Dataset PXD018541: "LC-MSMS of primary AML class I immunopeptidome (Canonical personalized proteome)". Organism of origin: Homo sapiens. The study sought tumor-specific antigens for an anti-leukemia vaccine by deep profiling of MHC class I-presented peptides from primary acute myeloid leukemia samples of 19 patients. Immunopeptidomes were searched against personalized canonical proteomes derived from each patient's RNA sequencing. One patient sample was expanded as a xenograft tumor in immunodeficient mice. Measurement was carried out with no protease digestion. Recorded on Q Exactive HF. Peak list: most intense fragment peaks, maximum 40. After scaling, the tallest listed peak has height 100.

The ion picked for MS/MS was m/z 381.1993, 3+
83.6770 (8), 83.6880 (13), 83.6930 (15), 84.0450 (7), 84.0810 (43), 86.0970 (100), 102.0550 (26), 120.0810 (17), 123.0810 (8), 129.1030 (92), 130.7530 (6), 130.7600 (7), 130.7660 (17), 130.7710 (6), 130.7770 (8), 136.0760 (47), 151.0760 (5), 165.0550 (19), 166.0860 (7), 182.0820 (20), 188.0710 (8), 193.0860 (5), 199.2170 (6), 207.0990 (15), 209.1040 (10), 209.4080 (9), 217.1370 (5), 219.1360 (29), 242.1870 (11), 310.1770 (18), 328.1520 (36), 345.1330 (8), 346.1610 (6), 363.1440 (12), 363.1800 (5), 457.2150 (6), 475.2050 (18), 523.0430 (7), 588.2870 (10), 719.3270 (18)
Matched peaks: y1 +Y 182.0820; y2 +K 310.1770; b2 +HA 209.1040; b3 +H 346.1610; b4 +E 475.2050; b5 +I 588.2870; b6 +M 719.3270; b3-H2O 328.1520; imm E-H2O 84.0450; imm K-NH3 84.0810; imm L/I 86.0970; imm E 102.0550; imm Y 136.0760
Assignment: HAHEIMLKY (moderate); or HAHELMLKY (very low)
Measured neutral mass: 1140.576 Da